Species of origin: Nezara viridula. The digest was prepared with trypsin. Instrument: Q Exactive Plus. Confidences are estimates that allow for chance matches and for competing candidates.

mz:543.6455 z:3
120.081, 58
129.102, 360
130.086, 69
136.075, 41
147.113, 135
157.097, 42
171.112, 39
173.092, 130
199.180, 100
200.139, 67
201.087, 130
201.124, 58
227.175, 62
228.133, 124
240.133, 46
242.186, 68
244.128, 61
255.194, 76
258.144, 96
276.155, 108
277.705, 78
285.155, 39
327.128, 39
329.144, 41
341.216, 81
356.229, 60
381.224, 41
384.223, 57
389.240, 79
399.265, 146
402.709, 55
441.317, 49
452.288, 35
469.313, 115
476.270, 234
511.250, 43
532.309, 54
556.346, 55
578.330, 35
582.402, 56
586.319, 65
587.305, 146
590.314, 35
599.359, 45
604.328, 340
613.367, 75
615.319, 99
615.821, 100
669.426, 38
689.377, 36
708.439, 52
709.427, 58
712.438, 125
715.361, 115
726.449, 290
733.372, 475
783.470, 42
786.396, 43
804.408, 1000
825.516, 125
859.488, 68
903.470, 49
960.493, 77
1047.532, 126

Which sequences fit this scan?
LKNILSGVAEQSLEK
Confidence: 99%
Lower-ranked matches: none in contention

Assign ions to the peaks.
129.102 (y1-H2O) | 130.086 (y1-NH3) | 147.113 (y1) | 157.097 (internal GV) | 171.112 (internal VA) | 173.092 (internal AE-CO) | 199.180 (internal IL-CO) | 200.139 (internal NI-CO) | 201.087 (internal AE) | 201.124 (internal LS) | 227.175 (internal IL) | 228.133 (internal NI) | 242.186 (b2) | 244.128 (internal SGV) | 258.144 (y2-H2O) | 276.155 (y2) | 329.144 (internal AEQ) | 341.216 (internal NIL) | 356.229 (b3) | 389.240 (y3) | 402.709 (y7^2+) | 441.317 (a4) | 452.288 (b4-NH3) | 469.313 (b4) | 476.270 (y4) | 582.402 (b5) | 586.319 (y5-H2O) | 587.305 (y5-NH3) | 604.328 (y5) | 669.426 (b6) | 708.439 (b7-H2O) | 709.427 (b7-NH3) | 715.361 (y6-H2O) | 726.449 (b7) | 733.372 (y6) | 786.396 (y7-H2O) | 804.408 (y7) | 825.516 (b8) | 903.470 (y8) | 960.493 (y9) | 1047.532 (y10)

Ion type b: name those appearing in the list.
b2, b3, b4, b5, b6, b7 and b8.

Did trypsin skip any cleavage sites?
1, after K2.